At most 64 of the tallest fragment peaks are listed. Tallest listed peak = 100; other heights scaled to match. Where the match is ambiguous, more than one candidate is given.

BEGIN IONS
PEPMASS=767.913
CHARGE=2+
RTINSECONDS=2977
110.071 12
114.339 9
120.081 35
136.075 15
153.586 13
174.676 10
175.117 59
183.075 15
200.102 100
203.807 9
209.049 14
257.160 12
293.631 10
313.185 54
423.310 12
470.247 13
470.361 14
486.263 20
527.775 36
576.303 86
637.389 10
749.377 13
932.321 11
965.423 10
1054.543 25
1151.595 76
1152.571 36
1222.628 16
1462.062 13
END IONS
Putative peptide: AQLAPPQETIPVDR
P(correct): 0.90
Molecular formula: C67H111N19O22; Intensity explained: 66%; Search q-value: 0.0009; Organism: Nitrospira moscoviensis; Precursor neutral mass: 1533.811 Da
Fragment ions:
mz,ion
175.117,y1
486.263,y4
1054.543,y9
527.775,y9(2+)
1151.595,y10
576.303,y10(2+)
1222.628,y11
200.102,b2
313.185,b3
470.247,y8-18(2+)
183.075,b2-17

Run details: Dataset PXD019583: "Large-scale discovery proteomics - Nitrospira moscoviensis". organism=Nitrospira moscoviensis. The sample: run type: fraction series; strain: M-1; genome: NZ_CP011801.1; material: cells; medium: NOB mineral salts medium with nitrite; setting: membrane bioreactor, steady state; extract: soluble protein fraction, high pH reversed-phase fractionated; fraction: high pH fraction 3. Proteins were subjected to digestion with trypsin. The instrument in this experiment was Q Exactive.